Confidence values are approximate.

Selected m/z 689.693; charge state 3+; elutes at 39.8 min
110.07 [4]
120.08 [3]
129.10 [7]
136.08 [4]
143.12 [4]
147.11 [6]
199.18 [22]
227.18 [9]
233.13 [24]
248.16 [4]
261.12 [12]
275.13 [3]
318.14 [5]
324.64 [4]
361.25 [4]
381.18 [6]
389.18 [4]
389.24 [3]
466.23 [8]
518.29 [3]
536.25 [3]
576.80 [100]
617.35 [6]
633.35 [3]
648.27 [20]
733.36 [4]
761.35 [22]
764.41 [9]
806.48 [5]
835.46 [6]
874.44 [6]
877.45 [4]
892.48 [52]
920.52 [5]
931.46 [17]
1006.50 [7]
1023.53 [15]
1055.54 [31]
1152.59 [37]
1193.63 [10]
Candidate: HHAGGGMLLGICNGFQILTK - 0.99
Backbone bonds with an ion: 11 of 19
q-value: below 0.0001
Species: Akkermansia muciniphila
Observed mass: 2066.057 Da
Stretches of unproven order: A3-M7, G14-I17
Assigned peaks:
110.07  imm(H)
120.08  imm(F)
129.10  y1-H2O
147.11  y1
248.16  y2
275.13  b2
324.64  b7^2
361.25  y3
381.18  b8^2
466.23  b10^2
648.27  b7
733.36  a8
761.35  b8
806.48  y7
874.44  b9
920.52  y8
931.46  b10
1006.50  y9-NH3
1023.53  y9
1193.63  y11
Likely also present: LLPYGAFVELEK/2 at m/z 689.88, with b2 227.18, y3 389.24, y5 617.35, y7 835.46, y8 892.48, y9 1055.54, y10 1152.59

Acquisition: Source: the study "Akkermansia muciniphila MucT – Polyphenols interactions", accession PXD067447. Biological source: Akkermansia muciniphila ATCC BAA-835. Sample details: strain: MucT (ATCC BAA-835); material: cells; medium: basal medium; treatment: vehicle control; time: 12 h. The peptides result from digestion with trypsin. Mass spectrometer Orbitrap Exploris 480, fragmentation HCD.